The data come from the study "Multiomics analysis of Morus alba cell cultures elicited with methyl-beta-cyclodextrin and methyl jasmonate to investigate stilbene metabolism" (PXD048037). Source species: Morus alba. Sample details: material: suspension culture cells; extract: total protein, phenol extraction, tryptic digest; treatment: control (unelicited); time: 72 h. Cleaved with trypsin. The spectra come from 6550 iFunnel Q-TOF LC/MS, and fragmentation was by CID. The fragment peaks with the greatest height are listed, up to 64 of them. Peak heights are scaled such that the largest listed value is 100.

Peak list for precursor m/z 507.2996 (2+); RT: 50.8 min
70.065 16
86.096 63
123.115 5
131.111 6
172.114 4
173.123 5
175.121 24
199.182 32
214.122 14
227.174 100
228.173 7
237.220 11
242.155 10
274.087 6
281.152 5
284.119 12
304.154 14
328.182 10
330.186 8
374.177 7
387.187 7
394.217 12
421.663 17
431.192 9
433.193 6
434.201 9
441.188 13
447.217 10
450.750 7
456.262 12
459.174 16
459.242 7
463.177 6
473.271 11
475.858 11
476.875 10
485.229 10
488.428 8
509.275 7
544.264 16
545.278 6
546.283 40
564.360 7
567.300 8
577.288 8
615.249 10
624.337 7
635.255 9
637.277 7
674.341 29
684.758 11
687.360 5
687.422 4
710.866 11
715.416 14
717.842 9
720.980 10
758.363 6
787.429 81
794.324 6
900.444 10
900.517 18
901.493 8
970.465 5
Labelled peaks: 86.096 -> immonium L/I | 175.121 -> y1 | 199.182 -> a2 | 227.174 -> b2 | 304.154 -> y2 | 394.217 -> y6^2 | 450.750 -> y7^2 | 546.283 -> y4 | 674.341 -> y5 | 787.429 -> y6 | 900.517 -> y7
Call: ILLQIEER, very likely
Modifications: none; Elemental formula: C45H80N12O14; Intensity explained: 47%; Bond coverage: 6 of 7; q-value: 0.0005; Order not shown by the fragments: I5-E6